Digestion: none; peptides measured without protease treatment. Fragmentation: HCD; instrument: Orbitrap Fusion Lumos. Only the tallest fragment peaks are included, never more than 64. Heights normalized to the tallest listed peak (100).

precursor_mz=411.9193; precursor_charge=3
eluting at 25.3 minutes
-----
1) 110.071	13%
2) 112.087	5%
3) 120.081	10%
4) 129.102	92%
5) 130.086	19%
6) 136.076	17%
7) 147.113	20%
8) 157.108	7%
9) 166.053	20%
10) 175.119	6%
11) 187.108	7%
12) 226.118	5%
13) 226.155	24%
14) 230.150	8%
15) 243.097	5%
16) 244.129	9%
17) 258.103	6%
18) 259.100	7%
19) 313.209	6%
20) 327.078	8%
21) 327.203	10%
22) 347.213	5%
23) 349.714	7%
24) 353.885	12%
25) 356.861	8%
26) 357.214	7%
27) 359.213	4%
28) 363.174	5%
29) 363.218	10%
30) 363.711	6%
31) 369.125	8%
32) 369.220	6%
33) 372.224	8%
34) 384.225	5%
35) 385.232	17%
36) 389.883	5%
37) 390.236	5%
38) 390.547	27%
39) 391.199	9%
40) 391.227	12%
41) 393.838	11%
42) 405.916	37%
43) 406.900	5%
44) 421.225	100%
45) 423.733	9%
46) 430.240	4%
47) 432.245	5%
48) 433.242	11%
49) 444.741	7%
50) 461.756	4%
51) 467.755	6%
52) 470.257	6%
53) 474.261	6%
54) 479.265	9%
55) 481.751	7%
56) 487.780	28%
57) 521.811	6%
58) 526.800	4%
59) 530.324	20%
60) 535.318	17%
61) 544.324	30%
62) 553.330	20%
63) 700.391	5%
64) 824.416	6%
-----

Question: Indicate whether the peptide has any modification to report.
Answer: No, none.

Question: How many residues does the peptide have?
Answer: The peptide is 9 residues long.

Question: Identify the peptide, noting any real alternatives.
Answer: RRFEKEKLK, 0.98

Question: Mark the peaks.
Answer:
- y1-H2O, 129.10
- prec-H2O+++, 405.92
- b8++, 544.32
- b7++, 487.78
- y1, 147.11
- y8-H2O++, 530.32
- y1-NH3, 130.09
- b8-H2O++, 535.32
- imm F, 120.08
- b6++, 423.73
- b7-NH3++, 479.27
- b2++, 157.11
- b2, 313.21
- b5-NH3, 700.39
- imm R-NH3, 112.09
- b5++, 359.21